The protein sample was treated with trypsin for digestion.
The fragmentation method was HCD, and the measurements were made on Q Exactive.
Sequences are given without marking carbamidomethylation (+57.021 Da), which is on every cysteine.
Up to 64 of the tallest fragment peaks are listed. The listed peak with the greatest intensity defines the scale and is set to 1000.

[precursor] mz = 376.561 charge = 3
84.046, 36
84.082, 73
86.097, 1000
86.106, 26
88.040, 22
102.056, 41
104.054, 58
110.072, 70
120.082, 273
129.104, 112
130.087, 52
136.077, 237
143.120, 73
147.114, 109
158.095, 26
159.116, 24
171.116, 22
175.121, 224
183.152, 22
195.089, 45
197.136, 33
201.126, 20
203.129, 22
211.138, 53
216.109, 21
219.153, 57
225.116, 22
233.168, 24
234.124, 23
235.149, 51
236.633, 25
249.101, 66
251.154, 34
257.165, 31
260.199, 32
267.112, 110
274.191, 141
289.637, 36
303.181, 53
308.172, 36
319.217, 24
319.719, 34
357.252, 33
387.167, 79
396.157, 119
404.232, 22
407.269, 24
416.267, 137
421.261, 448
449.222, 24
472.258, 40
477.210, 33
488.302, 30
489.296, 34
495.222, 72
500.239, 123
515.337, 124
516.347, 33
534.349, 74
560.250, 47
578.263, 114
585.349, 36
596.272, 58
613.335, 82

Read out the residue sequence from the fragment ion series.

Taking the precursor at m/z 376.561 with its charge of 3+, we get a neutral mass of 1126.661 Da.

y series read C-terminus first; origin at water plus a proton (19.018):
y1 175.121: +156.103 = R
y2 303.181: +128.060 = Q
y3 416.267: +113.086 = L/I
y4 515.337: +99.070 = V
The whole peptide (MH+) lies 612.33 above the last y ion, matching a gap, left open

b ions read from the N-terminal end; the starting point is a proton (1.007):
b? 387.167: +386.160 = a gap, left open
b? 613.335: +226.168 = a mass that would fit L/I + L/I

Sequence with mass gaps: [386.160][226.168]VLQR. L = Leu or Ile.

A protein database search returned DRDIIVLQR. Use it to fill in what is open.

DRD accounts for the 386.160 gap (calc. 386.155).
II accounts for the 226.168 gap (calc. 226.168).
Total: 1126.646 Da calculated, 1126.661 Da from the precursor.

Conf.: 0.99
Assigned peaks:
84.046 → immonium Q-NH3
86.097 → immonium L/I
88.040 → a1
158.095 → y1-NH3
175.121 → y1
303.181 → y2
387.167 → b3
416.267 → y3
515.337 → y4
613.335 → b5